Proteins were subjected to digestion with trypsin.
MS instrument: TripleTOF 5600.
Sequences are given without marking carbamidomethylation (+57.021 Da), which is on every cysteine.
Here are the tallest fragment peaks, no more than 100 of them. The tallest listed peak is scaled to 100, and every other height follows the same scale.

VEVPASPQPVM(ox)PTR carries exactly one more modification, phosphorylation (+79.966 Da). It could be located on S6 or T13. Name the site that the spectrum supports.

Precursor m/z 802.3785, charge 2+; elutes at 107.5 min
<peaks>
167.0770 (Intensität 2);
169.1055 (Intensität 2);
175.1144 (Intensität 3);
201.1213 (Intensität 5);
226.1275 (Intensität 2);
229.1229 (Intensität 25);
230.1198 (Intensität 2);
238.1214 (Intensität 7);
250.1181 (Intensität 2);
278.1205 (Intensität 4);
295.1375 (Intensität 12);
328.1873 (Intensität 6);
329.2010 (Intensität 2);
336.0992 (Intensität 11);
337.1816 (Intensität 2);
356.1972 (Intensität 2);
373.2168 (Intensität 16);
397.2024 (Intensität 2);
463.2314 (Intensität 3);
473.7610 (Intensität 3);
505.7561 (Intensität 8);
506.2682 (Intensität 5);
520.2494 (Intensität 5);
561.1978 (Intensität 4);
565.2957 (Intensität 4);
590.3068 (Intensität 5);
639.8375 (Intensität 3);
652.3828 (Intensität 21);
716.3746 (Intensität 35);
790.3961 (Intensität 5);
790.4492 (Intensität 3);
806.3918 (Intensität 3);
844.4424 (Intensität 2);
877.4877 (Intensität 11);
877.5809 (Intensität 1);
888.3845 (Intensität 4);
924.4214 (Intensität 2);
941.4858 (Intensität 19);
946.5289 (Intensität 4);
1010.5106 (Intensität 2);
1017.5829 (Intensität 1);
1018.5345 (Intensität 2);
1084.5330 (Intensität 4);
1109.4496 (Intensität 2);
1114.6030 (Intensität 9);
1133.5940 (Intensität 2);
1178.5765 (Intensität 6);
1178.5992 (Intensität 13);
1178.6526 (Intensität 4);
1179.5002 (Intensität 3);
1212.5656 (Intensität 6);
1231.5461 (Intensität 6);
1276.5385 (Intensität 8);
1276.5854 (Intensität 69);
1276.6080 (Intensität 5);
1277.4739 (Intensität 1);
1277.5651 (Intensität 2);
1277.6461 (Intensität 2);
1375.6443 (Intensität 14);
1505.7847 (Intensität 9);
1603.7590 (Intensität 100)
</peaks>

Looking at y3 at 373.2168, y6 at 716.3746 and y8 at 941.4858, the match is with S6, not with T13. Result: site S6, VEVPAS(ph)PQPVM(ox)PTR.

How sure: very high, 99%
Fragment annotation: 201.12 = a2, 328.19 = b3, 356.20 = y3-NH3, 373.22 = y3, 505.76 = y9-H3PO4^2, 520.25 = y4, 565.30 = b6-H3PO4, 716.37 = y6, 790.40 = b8-H3PO4, 844.44 = y7, 877.49 = y8-CH4SO, 888.38 = b8, 941.49 = y8, 1010.51 = y9-H3PO4, 1178.60 = y11-H3PO4, 1179.50 = y10, 1231.55 = b11, 1276.59 = y11, 1277.65 = y12-H3PO4, 1375.64 = y12, 1603.76 = parent